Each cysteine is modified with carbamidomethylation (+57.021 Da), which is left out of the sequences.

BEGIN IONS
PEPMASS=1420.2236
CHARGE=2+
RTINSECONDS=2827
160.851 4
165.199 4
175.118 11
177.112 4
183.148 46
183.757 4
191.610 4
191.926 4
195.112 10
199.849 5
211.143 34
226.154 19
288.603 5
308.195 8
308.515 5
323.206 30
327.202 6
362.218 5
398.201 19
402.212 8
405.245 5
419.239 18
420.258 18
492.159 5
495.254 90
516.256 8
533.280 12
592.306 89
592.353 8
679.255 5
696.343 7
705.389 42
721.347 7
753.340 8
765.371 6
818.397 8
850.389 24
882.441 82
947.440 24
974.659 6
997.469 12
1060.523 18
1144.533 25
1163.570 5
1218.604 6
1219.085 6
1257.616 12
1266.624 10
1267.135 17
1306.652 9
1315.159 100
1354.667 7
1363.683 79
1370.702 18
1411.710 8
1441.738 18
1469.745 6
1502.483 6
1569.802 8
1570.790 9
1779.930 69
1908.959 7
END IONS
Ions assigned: 175.118 is y1 +R, 419.239 is y3 +PF, 533.280 is y4 +N, 696.343 is y5 +Y, 882.441 is y7 +SV, 997.469 is y8 +D, 1144.533 is y9 +F, 1257.616 is y10 +I, 1370.702 is y11 +L, 1441.738 is y12 +A, 1569.802 is y13 +Q, 1779.930 is y15 +PL, 1908.959 is y16 +E, 1266.624 is y22^2+, 1315.159 is y23^2+ +P, 1363.683 is y24^2+ +P, 211.143 is b2 +IP, 308.195 is b3 +P, 405.245 is b4 +P, 705.389 is b7 +KGD, 1060.523 is b10 +PEE, 1469.745 is b14, 402.212 is y3-NH3, 516.256 is y4-NH3, 1306.652 is y23-NH3^2+, 183.148 is a2, 1411.710 is p-NH3^2+, 195.112 is int PP, 226.154 is int PK, 323.206 is int PPK, 398.201 is int PKGD, 420.258 is int PPPK, 495.254 is int PPKGD, 592.306 is int PPPKGD, 1267.135 is y22^2+ isotope
Ranked matches:
1) IPPPKGDPEEPLQALIFDSVYNPFR (prob. 99%)
Modified residues: none
Molecular formula: C133H199N31O38
Calculated mass: 2838.4592 Da
Error: -9.4 ppm
Backbone bonds with an ion: 18 of 24
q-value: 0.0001
Organism: Flavobacterium johnsoniae
Order not shown by the fragments: K5-D7, P8-E9, P11-L12, S19-V20, P23-F24

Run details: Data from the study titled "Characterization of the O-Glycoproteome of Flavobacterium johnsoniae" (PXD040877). The material is from Flavobacterium johnsoniae UW101. Sample conditions: strain: UW101; material: soluble fraction; extract: SDS-PAGE gel bands, trypsin digest. The digestion used trypsin. The instrument in this experiment was Orbitrap Fusion Lumos.